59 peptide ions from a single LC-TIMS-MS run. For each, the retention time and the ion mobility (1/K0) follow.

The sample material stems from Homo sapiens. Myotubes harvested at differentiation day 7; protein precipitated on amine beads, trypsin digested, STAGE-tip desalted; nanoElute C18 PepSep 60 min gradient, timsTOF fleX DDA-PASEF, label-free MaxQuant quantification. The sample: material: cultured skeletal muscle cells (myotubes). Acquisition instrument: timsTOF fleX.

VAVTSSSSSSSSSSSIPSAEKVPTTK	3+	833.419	16.3	0.884
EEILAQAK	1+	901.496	12.5	1.255
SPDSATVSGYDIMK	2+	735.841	24.1	0.929
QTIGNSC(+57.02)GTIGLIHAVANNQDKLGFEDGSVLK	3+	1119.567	39.2	1.015
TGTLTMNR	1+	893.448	10.0	1.249
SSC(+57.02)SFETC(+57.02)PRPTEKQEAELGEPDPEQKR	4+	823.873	16.2	0.913
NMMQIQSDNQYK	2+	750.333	17.4	0.935
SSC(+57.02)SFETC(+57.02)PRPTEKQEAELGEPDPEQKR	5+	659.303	16.2	0.856
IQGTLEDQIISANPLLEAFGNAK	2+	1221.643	57.1	1.179
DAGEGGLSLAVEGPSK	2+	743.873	26.7	0.911
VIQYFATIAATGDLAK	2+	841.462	40.5	1.059
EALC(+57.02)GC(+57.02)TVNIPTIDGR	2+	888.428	32.0	0.997
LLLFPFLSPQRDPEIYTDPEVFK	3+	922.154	56.9	0.947
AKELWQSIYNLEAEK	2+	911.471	34.5	1.020
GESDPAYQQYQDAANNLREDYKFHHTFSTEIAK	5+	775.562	29.8	0.918
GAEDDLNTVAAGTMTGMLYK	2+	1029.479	40.7	1.075
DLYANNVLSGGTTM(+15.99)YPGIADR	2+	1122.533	35.9	1.127
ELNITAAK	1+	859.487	14.3	1.235
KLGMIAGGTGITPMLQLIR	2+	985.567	46.0	1.083
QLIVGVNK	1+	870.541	16.9	1.239
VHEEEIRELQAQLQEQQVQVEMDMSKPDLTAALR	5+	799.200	46.0	0.910
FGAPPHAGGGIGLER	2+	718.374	18.8	0.908
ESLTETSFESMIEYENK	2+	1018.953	38.9	1.079
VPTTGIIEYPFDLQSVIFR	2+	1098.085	58.6	1.116
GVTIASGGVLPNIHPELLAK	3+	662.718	39.2	0.907
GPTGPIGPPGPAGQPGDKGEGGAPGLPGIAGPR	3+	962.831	30.1	1.065
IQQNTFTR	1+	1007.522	9.8	1.271
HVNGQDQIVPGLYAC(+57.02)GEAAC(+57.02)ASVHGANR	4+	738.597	26.0	0.922
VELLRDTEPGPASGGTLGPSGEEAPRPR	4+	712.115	23.4	0.928
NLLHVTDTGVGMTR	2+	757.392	23.4	0.948
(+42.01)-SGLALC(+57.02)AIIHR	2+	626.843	36.5	0.889
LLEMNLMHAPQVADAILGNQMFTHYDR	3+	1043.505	52.8	1.142
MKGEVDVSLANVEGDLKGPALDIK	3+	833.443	38.0	0.946
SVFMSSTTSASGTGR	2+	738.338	21.4	0.925
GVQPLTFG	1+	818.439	31.2	1.195
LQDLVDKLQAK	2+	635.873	21.3	0.894
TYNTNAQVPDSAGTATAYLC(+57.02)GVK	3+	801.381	30.3	0.965
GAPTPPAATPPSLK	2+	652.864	20.4	0.872
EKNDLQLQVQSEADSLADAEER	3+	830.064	31.5	0.888
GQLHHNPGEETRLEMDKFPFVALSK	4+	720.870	30.6	0.873
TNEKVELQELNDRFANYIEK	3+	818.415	32.3	0.915
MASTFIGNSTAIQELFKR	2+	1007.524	43.2	1.128
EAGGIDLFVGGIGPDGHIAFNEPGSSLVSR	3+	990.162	50.1	0.967
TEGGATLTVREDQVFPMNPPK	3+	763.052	30.3	0.854
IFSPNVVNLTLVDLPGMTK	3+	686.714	55.9	0.862
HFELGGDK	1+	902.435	10.0	1.261
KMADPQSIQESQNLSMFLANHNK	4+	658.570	29.6	0.859
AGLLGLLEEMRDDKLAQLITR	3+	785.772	55.5	0.930
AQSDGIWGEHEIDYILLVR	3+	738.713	48.7	0.894
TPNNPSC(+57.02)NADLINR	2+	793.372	16.0	0.924
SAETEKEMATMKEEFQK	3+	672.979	18.7	0.855
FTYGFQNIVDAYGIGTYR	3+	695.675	49.0	0.880
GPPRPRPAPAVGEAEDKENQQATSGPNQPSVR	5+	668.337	12.9	0.874
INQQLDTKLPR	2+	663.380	15.4	0.929
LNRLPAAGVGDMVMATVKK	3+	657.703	29.8	0.904
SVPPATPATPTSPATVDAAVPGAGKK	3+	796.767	23.8	0.978
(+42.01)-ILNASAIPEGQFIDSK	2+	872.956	33.9	1.013
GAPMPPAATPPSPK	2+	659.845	18.2	0.880
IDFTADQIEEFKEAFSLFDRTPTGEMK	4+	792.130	55.9	0.891